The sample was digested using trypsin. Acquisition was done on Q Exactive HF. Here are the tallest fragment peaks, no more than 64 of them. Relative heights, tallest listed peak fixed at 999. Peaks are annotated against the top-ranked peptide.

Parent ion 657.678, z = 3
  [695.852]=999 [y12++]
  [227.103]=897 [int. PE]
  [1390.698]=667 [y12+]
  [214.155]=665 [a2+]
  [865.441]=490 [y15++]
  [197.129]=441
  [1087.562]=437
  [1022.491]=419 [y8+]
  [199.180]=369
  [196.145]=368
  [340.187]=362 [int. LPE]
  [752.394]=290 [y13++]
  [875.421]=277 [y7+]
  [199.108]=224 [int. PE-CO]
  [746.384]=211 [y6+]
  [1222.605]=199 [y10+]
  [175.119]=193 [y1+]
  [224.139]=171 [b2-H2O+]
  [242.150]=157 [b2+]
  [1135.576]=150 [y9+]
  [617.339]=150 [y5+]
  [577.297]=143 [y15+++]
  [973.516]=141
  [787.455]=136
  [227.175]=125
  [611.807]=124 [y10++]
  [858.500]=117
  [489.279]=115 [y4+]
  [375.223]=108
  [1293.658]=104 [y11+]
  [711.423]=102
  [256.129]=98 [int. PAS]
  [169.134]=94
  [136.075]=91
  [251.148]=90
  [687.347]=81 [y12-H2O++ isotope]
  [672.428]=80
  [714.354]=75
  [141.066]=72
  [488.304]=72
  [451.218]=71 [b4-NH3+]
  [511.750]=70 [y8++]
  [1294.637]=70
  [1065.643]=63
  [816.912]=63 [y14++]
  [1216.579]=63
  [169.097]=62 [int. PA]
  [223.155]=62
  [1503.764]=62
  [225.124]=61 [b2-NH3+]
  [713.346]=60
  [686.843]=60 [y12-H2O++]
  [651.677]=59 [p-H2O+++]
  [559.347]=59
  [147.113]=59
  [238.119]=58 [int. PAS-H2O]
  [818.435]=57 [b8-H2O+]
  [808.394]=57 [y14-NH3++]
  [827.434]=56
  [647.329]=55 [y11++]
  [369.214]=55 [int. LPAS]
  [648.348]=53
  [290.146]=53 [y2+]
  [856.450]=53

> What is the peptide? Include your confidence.
#1 QLPELPASLFEEQAKDR (confidence 99%)
Likely also present: LLNDADLAIIDK (2+), giving y1+ 147.113, b2+ 227.175, y3+ 375.223, y5+ 559.347, y6+ 672.428, y7+ 787.455, y9+ 973.516, y10+ 1087.562